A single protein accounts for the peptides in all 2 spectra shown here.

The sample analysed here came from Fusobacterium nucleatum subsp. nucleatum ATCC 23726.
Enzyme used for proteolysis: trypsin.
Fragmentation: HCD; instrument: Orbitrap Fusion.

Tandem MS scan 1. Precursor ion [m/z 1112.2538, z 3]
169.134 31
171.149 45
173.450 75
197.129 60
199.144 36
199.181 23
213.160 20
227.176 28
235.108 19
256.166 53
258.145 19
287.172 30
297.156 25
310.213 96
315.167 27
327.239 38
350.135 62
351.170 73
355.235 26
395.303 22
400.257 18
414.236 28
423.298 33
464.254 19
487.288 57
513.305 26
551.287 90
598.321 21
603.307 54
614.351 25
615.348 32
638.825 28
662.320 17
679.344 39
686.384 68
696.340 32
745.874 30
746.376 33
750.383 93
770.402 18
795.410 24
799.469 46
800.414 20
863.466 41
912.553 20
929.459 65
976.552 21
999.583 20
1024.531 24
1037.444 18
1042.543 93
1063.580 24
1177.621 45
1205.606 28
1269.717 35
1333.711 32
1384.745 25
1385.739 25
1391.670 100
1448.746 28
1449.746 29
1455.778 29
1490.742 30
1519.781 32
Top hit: VVGVSATGEELYADVVILADGVNSLLAQSLGM(+15.99)K (0.99)
Peak annotations: b14 (1391.670) | b11 (1042.543) | y7 (750.383) | y5 (551.287) | y3 (351.170) | y7-CH4SO (686.384) | b10 (929.459) | int(YAD) (350.135) | y5-CH4SO (487.288) | b3 (256.166) | y8-CH4SO (799.469) | a2 (171.149) | y11 (1177.621) | y8 (863.466) | y6 (679.344) | a4 (327.239) | b2 (199.144) | y13-CH4SO (1269.717) | y6-CH4SO (615.348) | y13 (1333.711) | y15 (1519.781) | y3-CH4SO (287.172) | b15 (1490.742) | y14 iso1 (1449.746) | y15-CH4SO (1455.778) | y14 (1448.746) | int(VNSL) (414.236) | b12 (1205.606) | int(IL) (227.176) | int(NSL) (315.167) | b6 (513.305) | b4 (355.235) | y14-CH4SO iso1 (1385.739) | y14-CH4SO (1384.745) | int(NSL-H2O) (297.156) | b7 (614.351) | y10 (1063.580) | b11-H2O (1024.531) | int(IL-CO) (199.181) | y9 (976.552) | b9 (800.414) | int(VI) (213.160) | y10-CH4SO (999.583) | y9-CH4SO (912.553) | y4 (464.254) | int(YA) (235.108) | int(VSA) (258.145) | y4-CH4SO (400.257) | y6-NH3 (662.320)

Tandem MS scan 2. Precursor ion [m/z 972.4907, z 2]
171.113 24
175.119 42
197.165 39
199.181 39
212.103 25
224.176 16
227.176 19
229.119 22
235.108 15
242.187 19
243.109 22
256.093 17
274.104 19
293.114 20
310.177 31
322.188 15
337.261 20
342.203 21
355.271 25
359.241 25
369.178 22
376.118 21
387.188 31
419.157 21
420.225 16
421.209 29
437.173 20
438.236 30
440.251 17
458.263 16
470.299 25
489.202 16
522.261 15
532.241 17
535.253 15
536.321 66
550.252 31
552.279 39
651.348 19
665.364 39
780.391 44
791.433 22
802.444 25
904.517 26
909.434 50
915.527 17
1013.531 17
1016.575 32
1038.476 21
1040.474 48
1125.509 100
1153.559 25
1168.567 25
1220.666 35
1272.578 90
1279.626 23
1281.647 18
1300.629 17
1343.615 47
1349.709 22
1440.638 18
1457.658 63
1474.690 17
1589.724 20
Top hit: KLIDSSFIMEDLNQYK (0.99)
Peak annotations: y12-NH3 (1457.658) | y7 (909.434) | y8 (1040.474) | y6 (780.391) | y5 (665.364) | y4 (552.279) | y2 (310.177) | y3 (438.236) | y3-NH3 (421.209) | b8 (904.517) | b3 (355.271) | b4 (470.299) | y9 (1153.559) | b11 (1279.626) | b7 (791.433) | int(LID) (342.203) | int(MED) (376.118) | b3-H2O (337.261) | y13 (1589.724) | b2 (242.187) | y10 (1300.629) | y12 (1474.690) | b2-H2O (224.176) | y3-H2O (420.225) | int(IMED) (489.202) | y4-NH3 (535.253)
Likely interfering peptide: LGTDVNAFSEEEDTLFR, 2+, precursor 971.96. Ions: b2 (171.113) | y1 (175.119) | y2 (322.188) | b4 (387.188) | y4 (536.321) | y5 (651.348) | y8 (1038.476) | y9 (1125.509) | y10 (1272.578) | y11 (1343.615)

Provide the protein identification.
FAD dependent oxidoreductase (fixC, D5REM2).

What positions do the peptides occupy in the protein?
VVGVSATGEELYADVVILADGVNSLLAQSLGMK (142-174), KLIDSSFIMEDLNQYK (351-366).

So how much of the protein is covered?
Sequence coverage is 11% (49 of 431 residues).